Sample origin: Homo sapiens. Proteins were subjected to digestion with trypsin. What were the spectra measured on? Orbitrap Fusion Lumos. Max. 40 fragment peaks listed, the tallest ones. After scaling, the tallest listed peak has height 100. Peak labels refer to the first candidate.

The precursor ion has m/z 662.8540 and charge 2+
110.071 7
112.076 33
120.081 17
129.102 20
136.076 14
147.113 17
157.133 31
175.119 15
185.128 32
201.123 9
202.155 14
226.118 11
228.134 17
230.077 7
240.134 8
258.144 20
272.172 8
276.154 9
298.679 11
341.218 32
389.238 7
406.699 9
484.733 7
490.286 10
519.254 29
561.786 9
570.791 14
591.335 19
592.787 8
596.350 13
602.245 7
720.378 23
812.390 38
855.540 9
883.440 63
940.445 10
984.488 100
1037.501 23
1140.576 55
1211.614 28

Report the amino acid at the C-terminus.
Lysine, written K.

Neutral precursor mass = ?
1323.693 Da, where the mass equals 2 times (m/z − 1.00728).

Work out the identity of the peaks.
147.11 is y1+; 276.15 is y2+; 389.24 is y3+; 490.29 is y4+; 591.34 is y5+; 720.38 is y6+; 883.44 is y7+; 984.49 is y8+; 1140.58 is y9+; 570.79 is y9++; 1211.61 is y10+; 185.13 is b2+; 341.22 is b3+; 129.10 is y1-H2O+; 258.14 is y2-H2O+; 561.79 is y9-H2O++; 157.13 is a2+; 228.13 is internal AK[+27.9949]; 136.08 is imm Y

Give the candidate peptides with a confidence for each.
LAK[+27.9949]TYETTLEK 0.90

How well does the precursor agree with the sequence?
The calculated m/z equals 662.8534; accordingly, the error equals +0.9 ppm.

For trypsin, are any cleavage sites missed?
It has none.

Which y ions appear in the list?
y1, y2, y3, y4, y5, y6, y7, y8, y9 and y10.

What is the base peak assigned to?
The ion observed at m/z 984.488 is y8+. It represents the last 8 residues (TYETTLEK), charge 1+.